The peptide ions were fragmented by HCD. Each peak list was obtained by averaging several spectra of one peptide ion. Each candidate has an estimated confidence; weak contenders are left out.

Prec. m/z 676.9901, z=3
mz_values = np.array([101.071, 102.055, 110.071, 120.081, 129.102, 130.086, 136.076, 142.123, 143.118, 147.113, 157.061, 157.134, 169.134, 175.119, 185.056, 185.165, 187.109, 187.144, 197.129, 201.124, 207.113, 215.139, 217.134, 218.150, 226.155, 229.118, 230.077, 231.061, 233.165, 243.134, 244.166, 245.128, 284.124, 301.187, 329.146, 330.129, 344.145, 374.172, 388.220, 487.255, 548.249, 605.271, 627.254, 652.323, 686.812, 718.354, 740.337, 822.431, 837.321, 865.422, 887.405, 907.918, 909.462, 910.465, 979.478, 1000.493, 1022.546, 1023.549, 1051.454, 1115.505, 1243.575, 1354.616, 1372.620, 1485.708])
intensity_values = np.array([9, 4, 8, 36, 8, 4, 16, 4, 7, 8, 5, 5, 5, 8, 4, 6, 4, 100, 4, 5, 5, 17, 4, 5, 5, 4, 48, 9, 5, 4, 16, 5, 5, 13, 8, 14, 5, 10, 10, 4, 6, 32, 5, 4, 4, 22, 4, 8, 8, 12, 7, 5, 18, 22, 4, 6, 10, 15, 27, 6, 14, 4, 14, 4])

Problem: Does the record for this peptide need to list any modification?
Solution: Yes. Reportable: a sodium ion in place of a proton on D10 and carbamidomethylation on C15.

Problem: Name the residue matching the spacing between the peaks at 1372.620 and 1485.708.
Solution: gap=113.088; residue=leucine or isoleucine (L/I); residue mass=113.084

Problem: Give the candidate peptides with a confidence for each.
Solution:
1) TLDDVIEGADIFLGC[Carbamidomethyl]SGPK with a sodium ion in place of a proton (+21.982 Da) (unlocalised)	very high, 99%

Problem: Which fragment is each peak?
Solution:
m/z 102.055: E immonium
m/z 120.081: F immonium
m/z 129.102: y1-H2O
m/z 130.086: y1-NH3
m/z 147.113: y1
m/z 187.144: a2
m/z 197.129: b2-H2O
m/z 201.124: internal-LD-CO
m/z 215.139: b2
m/z 226.155: y2-H2O
m/z 229.118: internal-LD
m/z 231.061: internal-DD
m/z 243.134: internal-IE
m/z 244.166: y2
m/z 301.187: y3
m/z 330.129: internal-DDV
m/z 344.145: internal-LDD
m/z 388.220: y4
m/z 548.249: y5
m/z 605.271: y6
m/z 686.812: y13²⁺
m/z 718.354: y7
m/z 865.422: y8
m/z 907.918: y17²⁺
m/z 1051.454: b10
m/z 1243.575: y12
m/z 1354.616: y13-H2O
m/z 1372.620: y13
m/z 1485.708: y14

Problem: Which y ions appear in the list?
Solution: y1, y2, y3, y4, y5, y6, y7, y8, y12, y13, y14 and y17.

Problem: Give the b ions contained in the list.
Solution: b2 and b10.

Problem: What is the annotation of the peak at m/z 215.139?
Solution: m/z 215.139, ion b2, the first 2 residues (TL), charge 1+.